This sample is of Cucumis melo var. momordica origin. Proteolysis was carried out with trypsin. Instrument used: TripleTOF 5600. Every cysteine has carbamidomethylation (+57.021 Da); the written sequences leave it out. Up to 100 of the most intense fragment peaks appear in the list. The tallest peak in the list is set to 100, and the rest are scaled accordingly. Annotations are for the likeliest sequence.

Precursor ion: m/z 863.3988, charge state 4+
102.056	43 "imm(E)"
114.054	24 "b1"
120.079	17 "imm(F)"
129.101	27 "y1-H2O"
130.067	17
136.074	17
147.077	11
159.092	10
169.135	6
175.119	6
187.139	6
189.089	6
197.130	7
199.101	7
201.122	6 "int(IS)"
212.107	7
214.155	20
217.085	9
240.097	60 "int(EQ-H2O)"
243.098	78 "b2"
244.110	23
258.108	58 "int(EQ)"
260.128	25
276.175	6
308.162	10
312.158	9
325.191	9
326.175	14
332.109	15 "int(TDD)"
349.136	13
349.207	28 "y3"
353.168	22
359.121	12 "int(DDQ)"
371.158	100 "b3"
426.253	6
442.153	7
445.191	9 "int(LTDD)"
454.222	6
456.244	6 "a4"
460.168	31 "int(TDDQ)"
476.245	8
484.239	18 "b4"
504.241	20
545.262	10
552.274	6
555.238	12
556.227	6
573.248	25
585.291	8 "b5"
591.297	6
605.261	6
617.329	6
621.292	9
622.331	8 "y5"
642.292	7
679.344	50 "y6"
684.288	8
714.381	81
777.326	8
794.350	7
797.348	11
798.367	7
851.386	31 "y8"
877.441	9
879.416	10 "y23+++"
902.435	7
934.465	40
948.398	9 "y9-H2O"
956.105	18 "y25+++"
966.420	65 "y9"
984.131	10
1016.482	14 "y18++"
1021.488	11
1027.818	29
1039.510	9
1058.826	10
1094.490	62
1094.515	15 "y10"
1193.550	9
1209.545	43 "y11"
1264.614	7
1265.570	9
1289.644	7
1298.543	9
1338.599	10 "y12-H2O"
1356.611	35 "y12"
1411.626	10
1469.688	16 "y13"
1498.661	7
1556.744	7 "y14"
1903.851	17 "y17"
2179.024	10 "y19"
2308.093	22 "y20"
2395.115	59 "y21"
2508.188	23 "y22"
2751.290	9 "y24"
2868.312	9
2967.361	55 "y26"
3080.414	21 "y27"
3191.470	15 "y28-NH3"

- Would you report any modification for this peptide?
  Yes, specifically acetylation on the N-terminus.

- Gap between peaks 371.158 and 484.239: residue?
  The two peaks differ by 113.081; this matches leucine or isoleucine (L/I), residue mass 113.084.

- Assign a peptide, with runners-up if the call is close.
  [Acetyl]-AEQLTDDQISEFKEAFSLFDKDGDGCITTK
Posterior probability: 0.99
Other contenders: none found

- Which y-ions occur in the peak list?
  y3, y5, y6, y8, y9, y10, y11, y12, y13, y14, y17, y18, y19, y20, y21, y22, y23, y24, y25, y26 and y27.

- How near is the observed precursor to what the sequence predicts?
  Since the calculated m/z is 863.4028, the error works out to -4.6 ppm.

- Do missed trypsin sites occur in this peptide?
  2 found, after K13 and K21.